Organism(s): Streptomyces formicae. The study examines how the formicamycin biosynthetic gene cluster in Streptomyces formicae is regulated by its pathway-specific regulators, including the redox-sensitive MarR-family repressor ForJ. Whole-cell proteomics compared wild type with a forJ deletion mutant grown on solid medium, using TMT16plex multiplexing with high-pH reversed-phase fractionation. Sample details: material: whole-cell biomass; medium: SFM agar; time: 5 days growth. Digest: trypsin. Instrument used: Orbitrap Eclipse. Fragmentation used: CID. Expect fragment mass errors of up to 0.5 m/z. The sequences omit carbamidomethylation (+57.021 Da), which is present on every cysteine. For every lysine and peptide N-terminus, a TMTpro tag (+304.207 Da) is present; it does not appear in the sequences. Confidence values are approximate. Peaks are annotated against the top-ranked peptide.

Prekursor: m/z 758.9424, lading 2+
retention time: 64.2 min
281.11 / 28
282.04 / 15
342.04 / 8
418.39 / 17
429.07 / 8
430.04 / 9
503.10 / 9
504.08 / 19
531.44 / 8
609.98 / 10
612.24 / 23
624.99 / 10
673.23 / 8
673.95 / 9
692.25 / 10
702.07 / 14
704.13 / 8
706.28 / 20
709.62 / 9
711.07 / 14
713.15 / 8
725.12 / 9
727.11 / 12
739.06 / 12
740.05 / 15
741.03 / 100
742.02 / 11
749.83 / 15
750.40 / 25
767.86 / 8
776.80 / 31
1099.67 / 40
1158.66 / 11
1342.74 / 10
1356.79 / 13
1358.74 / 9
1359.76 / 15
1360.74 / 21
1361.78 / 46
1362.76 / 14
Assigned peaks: 673.23 y7, 1099.67 y11, 418.39 b1 +I, 531.44 b2 +L, 1158.66 b9, 1342.74 b11 +IA, 342.04 y3-NH3, 749.83 p-H2O++
Candidate: ILNQAGGAEIAR
P(correct): 90%
Mods: only the fixed ones
Mass error: +0.6 ppm
Bond coverage: 5 of 11
Source protein: Tellurium resistance protein TerD (KY5_3687, A0A291QB67)
Observed mass: 1515.870 Da